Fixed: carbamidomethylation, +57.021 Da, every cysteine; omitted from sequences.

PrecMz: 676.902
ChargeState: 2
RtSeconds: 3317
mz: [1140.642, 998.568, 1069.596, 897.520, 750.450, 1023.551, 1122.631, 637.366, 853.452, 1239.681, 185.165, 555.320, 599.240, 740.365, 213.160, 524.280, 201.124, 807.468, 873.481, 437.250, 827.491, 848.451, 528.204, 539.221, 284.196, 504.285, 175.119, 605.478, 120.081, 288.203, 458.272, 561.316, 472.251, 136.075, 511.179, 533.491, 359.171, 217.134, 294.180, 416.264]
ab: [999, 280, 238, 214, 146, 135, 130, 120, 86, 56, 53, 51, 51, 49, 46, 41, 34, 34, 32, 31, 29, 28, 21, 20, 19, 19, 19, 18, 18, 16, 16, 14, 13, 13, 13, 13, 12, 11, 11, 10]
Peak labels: y1 +R 175.119; y3 +YV 437.250; y4 +S 524.280; y5 +L 637.366; y6 +I 750.450; y7 +F 897.520; y8 +T 998.568; y9 +A 1069.596; y10 +A 1140.642; b2 +IV 213.160; b3 +A 284.196; y10-H2O 1122.631; a2 185.165; internal LS 201.124; imm(F) 120.081; imm(Y) 136.075
Potential peptides:
* IVAATFILSYVR (prob. 0.99)
PTMs: none
Formula: C65H105N15O16
Calculated mass: 1351.7864 Da
Cleavages seen: 9 of 11
Measured neutral mass: 1351.789 Da
Order not fixed by the main ion series: I1-V2, Y10-V11

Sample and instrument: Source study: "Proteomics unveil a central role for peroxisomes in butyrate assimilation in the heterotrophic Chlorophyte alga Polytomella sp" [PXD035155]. In terms of species, the sample is from Polytomella sp. SAG 198.80. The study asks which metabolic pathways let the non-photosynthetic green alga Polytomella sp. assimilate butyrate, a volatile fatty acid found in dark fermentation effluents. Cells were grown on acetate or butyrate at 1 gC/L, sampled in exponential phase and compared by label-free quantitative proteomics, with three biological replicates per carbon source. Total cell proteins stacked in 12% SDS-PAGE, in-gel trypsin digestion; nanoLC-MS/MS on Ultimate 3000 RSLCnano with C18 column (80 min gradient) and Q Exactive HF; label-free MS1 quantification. Digested with trypsin. Spectrometer: Q Exactive HF.